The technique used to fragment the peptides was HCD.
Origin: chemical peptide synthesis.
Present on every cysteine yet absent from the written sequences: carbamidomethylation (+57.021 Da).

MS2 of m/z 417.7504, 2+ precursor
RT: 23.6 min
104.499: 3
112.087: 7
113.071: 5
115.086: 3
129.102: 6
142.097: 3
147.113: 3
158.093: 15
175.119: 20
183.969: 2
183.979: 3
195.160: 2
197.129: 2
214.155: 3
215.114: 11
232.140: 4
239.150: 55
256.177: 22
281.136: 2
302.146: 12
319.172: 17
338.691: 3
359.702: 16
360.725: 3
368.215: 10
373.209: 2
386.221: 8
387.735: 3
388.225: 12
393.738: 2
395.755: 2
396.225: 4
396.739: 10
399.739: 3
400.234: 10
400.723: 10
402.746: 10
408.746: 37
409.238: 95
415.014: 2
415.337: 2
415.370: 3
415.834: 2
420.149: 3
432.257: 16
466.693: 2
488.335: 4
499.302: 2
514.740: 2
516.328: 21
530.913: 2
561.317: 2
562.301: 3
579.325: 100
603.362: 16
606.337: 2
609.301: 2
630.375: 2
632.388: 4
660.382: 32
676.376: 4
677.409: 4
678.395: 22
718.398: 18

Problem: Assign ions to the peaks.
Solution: y1 = 175.119, y2 = 232.140, y3 = 319.172, y4 = 432.257, y5 = 579.325, y6++ = 368.215, b2 = 256.177, b4 = 516.328, b5 = 603.362, b6 = 660.382, y1-NH3 = 158.093, y2-NH3 = 215.114, y3-NH3 = 302.146, y5-H2O = 561.317, y5-NH3 = 562.301, y6-NH3 = 718.398, y6-NH3++ = 359.702, b2-NH3 = 239.150, b3-NH3 = 386.221, b4-NH3 = 499.302, a4 = 488.335, a6 = 632.388, precursor-H2O++ = 408.746, precursor-NH3++ = 409.238, R-NH3 immonium = 112.087

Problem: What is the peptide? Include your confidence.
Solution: VRFLSGR
Probability: 99%

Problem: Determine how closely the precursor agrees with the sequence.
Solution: The calculated m/z comes out at 417.7509, for an error of -1.1 ppm.